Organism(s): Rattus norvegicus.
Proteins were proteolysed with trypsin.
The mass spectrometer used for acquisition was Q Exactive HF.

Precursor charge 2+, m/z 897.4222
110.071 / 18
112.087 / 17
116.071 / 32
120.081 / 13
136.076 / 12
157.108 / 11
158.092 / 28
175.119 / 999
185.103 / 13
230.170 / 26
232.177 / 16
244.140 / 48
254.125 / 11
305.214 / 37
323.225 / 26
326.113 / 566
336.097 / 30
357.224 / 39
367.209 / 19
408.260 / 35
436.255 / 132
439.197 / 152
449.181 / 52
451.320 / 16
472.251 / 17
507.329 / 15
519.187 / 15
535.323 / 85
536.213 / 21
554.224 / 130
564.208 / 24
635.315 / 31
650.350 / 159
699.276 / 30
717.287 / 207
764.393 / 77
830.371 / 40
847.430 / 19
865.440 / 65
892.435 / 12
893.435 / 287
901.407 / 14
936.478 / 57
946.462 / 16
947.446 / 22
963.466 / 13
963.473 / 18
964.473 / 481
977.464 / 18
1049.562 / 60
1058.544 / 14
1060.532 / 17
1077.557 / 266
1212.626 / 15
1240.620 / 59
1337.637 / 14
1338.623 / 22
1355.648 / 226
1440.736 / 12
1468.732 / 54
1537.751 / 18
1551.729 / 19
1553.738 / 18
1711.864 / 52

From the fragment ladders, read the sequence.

The precursor's neutral mass is 1792.830 Da, given m/z 897.4222 and charge 2+.

Start at 19.018 (water plus a proton) and follow the y series from the C-terminus:
y1 175.119: +156.101 = R
y2 326.113: +150.994 = C(+47.98)
y3 439.197: +113.084 = L/I
y4 554.224: +115.027 = D
y5 717.287: +163.063 = Y
y6 830.371: +113.084 = L/I
y7 901.407: +71.036 = A
Interval from the last y ion to the full peptide (MH+): 892.43 = a gap, not read here

The b-ion series, read from the N-terminus, with a start of 1.007 (one proton):
b1 436.255: +435.248 = M with the terminal +304.21
b2 535.323: +99.068 = V
b3 650.350: +115.027 = D
b4 764.393: +114.043 = N
b5 893.435: +129.042 = E
b6 964.473: +71.038 = A
b7 1077.557: +113.084 = L/I
b8 1240.620: +163.063 = Y
b9 1355.648: +115.028 = D
b10 1468.732: +113.084 = L/I
Mass difference, last b ion to MH+ minus H2O: 307.09 = a gap that may be C(+57.02) + F (this step gives no order)

The matched peptide reads (tmtpro)-MVDNEAIYDIC(triox)R and has a calculated mass of 1792.830 Da. The ladders do not distinguish L from I.

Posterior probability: 0.90
Ion assignments: 175.119: y1, 326.113: y2, 439.197: y3, 554.224: y4, 717.287: y5, 830.371: y6, 901.407: y7, 436.255: b1, 535.323: b2, 650.350: b3, 764.393: b4, 893.435: b5, 964.473: b6, 1077.557: b7, 1240.620: b8, 1355.648: b9, 1468.732: b10, 157.108: y1-H2O, 158.092: y1-NH3, 536.213: y4-H2O, 699.276: y5-H2O, 946.462: b6-H2O, 947.446: b6-NH3, 1060.532: b7-NH3, 1337.637: b9-H2O, 1338.623: b9-NH3, 408.260: a1, 507.329: a2, 865.440: a5, 936.478: a6, 1049.562: a7, 1212.626: a8, 1440.736: a10, 112.087: imm. R-NH3, 136.076: imm. Y, 305.214: tag ion